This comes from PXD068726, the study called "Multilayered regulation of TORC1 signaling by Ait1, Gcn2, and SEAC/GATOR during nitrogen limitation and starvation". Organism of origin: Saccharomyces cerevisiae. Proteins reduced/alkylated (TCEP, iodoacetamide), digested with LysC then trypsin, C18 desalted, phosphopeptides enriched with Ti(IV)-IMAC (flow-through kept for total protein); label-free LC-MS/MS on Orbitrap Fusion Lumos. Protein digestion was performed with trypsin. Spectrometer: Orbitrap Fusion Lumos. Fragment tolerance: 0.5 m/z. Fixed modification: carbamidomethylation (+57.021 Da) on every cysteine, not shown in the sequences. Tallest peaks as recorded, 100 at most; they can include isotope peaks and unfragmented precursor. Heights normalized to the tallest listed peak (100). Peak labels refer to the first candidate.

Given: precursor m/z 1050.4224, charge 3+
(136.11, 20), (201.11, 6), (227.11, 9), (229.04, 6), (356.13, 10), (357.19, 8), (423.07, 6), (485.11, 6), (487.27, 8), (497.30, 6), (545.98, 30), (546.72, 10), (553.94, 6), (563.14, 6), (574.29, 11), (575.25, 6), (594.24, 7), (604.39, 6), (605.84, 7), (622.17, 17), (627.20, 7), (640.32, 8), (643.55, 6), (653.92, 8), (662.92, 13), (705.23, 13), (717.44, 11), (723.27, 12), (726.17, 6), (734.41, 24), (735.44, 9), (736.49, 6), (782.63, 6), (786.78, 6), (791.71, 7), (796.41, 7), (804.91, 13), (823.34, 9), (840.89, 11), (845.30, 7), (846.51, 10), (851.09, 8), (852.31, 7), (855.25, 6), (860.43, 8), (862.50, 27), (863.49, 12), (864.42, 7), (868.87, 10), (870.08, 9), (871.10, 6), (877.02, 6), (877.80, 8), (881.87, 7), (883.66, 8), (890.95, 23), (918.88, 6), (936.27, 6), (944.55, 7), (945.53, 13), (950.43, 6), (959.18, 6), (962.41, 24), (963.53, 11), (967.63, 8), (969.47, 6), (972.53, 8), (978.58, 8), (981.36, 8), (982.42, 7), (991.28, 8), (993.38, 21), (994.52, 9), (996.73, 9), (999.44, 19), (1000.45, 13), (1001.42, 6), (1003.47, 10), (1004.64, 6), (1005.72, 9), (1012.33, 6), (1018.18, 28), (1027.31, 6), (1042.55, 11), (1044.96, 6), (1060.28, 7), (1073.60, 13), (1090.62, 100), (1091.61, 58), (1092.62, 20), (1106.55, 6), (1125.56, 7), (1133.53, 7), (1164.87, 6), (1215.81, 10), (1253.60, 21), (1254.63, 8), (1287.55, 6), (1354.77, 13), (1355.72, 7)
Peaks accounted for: 1090.62 is y9, 1091.61 is y9 13C, 545.98 is y9++, 1018.18 is precursor-H3PO4+++, 862.50 is y7, 734.41 is y6, 993.38 is y8, 1253.60 is y10, 136.11 is imm Y, 662.92 is b11-H3PO4++, 1354.77 is y11, 1073.60 is y9-NH3, 863.49 is y7 13C, 574.29 is y5, 717.44 is y6-NH3, 994.52 is y8 13C, 735.44 is y6 13C, 1254.63 is y10 13C, 981.36 is b18-H3PO4++, 487.27 is y4, 1355.72 is y11 13C, 497.30 is y8++
Ranked matches: {"S(ph)DEEHT(ph)FETADAGSSATYPMQCSALRK": "30%", "S(ph)DEEHTFET(ph)ADAGSSATYPMQCSALRK": "10%", "S(ph)DEEHTFETADAGSS(ph)ATYPMQCSALRK": "10%", "S(ph)DEEHTFETADAGS(ph)SATYPMQCSALRK": "10%"}
Precursor neutral mass: 3148.245 Da